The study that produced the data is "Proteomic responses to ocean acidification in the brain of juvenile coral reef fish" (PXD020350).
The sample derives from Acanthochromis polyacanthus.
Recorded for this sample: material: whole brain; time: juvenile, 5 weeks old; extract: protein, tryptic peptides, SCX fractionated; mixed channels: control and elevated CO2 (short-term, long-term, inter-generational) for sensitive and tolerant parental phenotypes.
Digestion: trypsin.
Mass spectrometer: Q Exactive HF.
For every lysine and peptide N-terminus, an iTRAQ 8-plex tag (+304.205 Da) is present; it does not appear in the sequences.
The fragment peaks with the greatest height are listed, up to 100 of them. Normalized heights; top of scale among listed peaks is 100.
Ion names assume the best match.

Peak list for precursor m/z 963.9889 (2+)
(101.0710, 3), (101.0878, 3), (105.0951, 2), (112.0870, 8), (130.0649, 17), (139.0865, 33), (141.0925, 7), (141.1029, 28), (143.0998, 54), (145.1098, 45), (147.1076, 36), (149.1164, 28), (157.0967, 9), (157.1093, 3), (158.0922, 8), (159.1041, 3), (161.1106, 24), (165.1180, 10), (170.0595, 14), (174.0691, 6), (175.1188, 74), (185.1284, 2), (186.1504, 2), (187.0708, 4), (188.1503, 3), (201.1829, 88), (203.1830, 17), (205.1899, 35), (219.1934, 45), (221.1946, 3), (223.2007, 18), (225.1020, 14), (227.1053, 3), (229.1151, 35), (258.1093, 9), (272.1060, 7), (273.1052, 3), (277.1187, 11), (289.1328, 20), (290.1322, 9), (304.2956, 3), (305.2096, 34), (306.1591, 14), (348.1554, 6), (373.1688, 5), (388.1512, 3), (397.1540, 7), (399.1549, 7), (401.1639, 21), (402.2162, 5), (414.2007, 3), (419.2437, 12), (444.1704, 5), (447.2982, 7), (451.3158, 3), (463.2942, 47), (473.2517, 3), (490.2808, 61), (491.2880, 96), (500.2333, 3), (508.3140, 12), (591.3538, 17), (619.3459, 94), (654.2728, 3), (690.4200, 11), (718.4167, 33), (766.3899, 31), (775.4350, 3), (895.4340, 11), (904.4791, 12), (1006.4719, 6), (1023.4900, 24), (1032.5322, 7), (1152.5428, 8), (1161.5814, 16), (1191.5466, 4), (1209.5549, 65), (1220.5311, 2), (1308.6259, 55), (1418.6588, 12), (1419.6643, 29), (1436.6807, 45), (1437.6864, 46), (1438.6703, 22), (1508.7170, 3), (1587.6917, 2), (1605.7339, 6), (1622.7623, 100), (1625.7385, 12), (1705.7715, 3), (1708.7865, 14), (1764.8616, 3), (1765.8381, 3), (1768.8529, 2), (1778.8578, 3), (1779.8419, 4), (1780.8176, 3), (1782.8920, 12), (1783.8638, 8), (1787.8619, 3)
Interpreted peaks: 101.0710 is Imm-Q | 112.0870 is Imm-R-NH3 | 157.0967 is int(VG) | 157.1093 is y1-H2O | 158.0922 is y1-NH3 | 175.1188 is y1 | 185.1284 is int(AL) | 187.0708 is int(GE) | 258.1093 is int(EQ) | 277.1187 is int(EF) | 289.1328 is y2-NH3 | 305.2096 is cleaved tag | 306.1591 is y2 | 348.1554 is int(FEA) | 402.2162 is y3-NH3 | 414.2007 is int(QVGE) | 419.2437 is y3 | 444.1704 is int(GEQE) | 463.2942 is a1 | 473.2517 is y4-NH3 | 490.2808 is y4 | 491.2880 is b1 | 591.3538 is a2 | 619.3459 is b2 | 690.4200 is a3 | 718.4167 is b3 | 766.3899 is y6 | 775.4350 is b4 | 895.4340 is y7 | 904.4791 is b5 | 1006.4719 is y8-NH3 | 1023.4900 is y8 | 1032.5322 is b6 | 1152.5428 is y9 | 1161.5814 is b7 | 1191.5466 is y10-H2O | 1209.5549 is y10 | 1308.6259 is y11 | 1418.6588 is y12-H2O | 1419.6643 is b9-H2O | 1436.6807 is y12 | 1437.6864 is b9 | 1508.7170 is b10
Assignment: WQVGEQEFEALMR, secure
Mods: only the fixed ones
Chemical formula: C79[13C]7H131N22[15N]O25S
Precursor error: +1.0 ppm
Order taken from the database: F8-E9